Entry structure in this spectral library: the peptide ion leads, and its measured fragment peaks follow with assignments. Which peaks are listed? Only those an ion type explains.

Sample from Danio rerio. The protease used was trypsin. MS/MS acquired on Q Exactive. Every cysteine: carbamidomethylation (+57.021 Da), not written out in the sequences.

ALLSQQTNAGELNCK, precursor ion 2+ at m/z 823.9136
129.102 (rel. 1000) (y1-H2O)
130.086 (rel. 294) (y1-NH3)
147.113 (rel. 587) (y1)
157.133 (rel. 647) (a2)
185.128 (rel. 770) (b2)
201.123 (rel. 226) (LS internal)
298.212 (rel. 225) (b3)
307.142 (rel. 304) (y2)
421.185 (rel. 419) (y3)
534.270 (rel. 421) (y4)
720.331 (rel. 551) (y6)
791.372 (rel. 390) (y7)
905.417 (rel. 488) (y8)
1006.462 (rel. 597) (y9)
1117.488 (rel. 434) (y10-NH3)
1134.513 (rel. 278) (y10)
1349.605 (rel. 363) (y12)
Match probability: 99%

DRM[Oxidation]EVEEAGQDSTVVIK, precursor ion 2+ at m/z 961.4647
147.113 (rel. 258) (y1)
260.197 (rel. 454) (y2)
359.265 (rel. 250) (y3)
638.756 (rel. 134) (b11++)
646.409 (rel. 146) (y6)
723.789 (rel. 278) (b13-H2O++)
776.327 (rel. 129) (b6)
905.367 (rel. 181) (b7)
929.463 (rel. 1000) (parent-CH4SO++)
952.454 (rel. 126) (parent-H2O++)
976.413 (rel. 198) (b8)
1212.519 (rel. 151) (b11-CH4SO)
1275.640 (rel. 113) (y12)
1563.667 (rel. 132) (b14)
1598.731 (rel. 176) (b15-CH4SO)
1662.729 (rel. 104) (b15)
Match probability: 99%